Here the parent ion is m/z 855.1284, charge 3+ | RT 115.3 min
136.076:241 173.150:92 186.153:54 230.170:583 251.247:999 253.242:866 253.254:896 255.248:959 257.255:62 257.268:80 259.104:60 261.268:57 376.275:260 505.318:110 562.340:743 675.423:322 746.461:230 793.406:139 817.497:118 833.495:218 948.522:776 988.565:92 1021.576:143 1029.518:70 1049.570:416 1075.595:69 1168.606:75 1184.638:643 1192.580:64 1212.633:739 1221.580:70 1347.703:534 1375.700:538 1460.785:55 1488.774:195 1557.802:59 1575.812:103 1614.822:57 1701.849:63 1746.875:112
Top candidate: [TMT6plex]-MK[TMT6plex]DDTYYLSGNAAIGEK[TMT6plex] - 0.75; else other - 0.25
Peak assignments: b4 948.522 | y3 562.340 | b6 1212.633 | a6 1184.638 | tag ion 230.170 | b7 1375.700 | a7 1347.703 | b5 1049.570 | y4 675.423 | y1 376.275 | Imm-Y 136.076 | y5 746.461 | b3 833.495 | b8 1488.774 | a5 1021.576 | y6 817.497 | b11 1746.875 | y2 505.318 | b9 1575.812 | y8 988.565 | y9 1075.595 | int(SGN) 259.104 | b9-H2O 1557.802 | b10-H2O 1614.822 | a8 1460.785

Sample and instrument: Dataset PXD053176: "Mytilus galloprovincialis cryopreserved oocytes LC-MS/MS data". The sample under study is from Mytilus galloprovincialis. Digestion was done with trypsin. What were the spectra measured on? LTQ Orbitrap Elite.